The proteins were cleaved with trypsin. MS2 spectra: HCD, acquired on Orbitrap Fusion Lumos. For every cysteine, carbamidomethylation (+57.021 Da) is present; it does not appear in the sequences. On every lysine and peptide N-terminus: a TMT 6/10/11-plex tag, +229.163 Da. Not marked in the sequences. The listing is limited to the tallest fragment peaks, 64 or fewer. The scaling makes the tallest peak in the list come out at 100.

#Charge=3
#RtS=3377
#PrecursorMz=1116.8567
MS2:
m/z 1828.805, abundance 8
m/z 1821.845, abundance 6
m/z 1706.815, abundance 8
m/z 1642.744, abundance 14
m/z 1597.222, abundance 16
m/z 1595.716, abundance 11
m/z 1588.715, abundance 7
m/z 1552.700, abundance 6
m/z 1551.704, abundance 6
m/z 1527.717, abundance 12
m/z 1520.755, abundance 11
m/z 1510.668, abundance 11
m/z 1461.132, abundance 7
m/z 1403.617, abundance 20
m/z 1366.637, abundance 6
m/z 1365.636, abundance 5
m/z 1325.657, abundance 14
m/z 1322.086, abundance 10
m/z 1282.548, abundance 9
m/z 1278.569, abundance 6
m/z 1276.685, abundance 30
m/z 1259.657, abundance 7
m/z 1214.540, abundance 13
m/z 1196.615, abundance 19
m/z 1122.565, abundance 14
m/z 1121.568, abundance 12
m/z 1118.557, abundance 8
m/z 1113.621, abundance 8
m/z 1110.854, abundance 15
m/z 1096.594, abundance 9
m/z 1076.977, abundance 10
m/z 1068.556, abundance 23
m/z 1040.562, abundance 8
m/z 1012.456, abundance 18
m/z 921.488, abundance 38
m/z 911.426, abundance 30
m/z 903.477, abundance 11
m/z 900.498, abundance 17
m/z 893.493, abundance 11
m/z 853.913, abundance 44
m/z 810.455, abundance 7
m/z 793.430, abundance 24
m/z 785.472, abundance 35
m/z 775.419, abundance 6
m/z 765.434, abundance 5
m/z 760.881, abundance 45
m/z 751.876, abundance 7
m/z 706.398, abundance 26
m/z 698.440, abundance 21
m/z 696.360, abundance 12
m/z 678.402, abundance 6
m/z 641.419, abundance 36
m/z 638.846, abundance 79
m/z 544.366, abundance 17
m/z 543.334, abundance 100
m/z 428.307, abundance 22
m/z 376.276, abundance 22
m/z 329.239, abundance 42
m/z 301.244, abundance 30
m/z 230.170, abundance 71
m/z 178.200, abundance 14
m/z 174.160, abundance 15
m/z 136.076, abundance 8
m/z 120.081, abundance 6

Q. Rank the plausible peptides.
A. VVDYSQFQESDDADEDYGRDSGPPAK, firm, 99%

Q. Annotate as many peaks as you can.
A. 376.276 (y1), 544.366 (y3), 641.419 (y4), 698.440 (y5), 785.472 (y6), 900.498 (y7), 1113.621 (y9), 1276.685 (y10), 638.846 (y10++), 696.360 (y11++), 1520.755 (y12), 760.881 (y12++), 1706.815 (y14), 853.913 (y14++), 1821.845 (y15), 911.426 (y15++), 1012.456 (y17++), 1076.977 (y18++), 1214.540 (y20++), 1278.569 (y21++), 1322.086 (y22++), 1403.617 (y23++), 1461.132 (y24++), 1510.668 (y25++), 329.239 (b1), 428.307 (b2), 543.334 (b3), 706.398 (b4), 793.430 (b5), 921.488 (b6), 1068.556 (b7), 1196.615 (b8), 1325.657 (b9), 1527.717 (b11), 1642.744 (b12), 1828.805 (b14), 1282.548 (b20++), 1096.594 (y9-NH3), 1259.657 (y10-NH3), 751.876 (y12-H2O++), 775.419 (b5-H2O), 903.477 (b6-H2O), 301.244 (a1), 678.402 (a4), 765.434 (a5), 893.493 (a6), 1040.562 (a7), 1110.854 (precursor-H2O+++), 120.081 (imm. F), 136.076 (imm. Y), 230.170 (tag ion)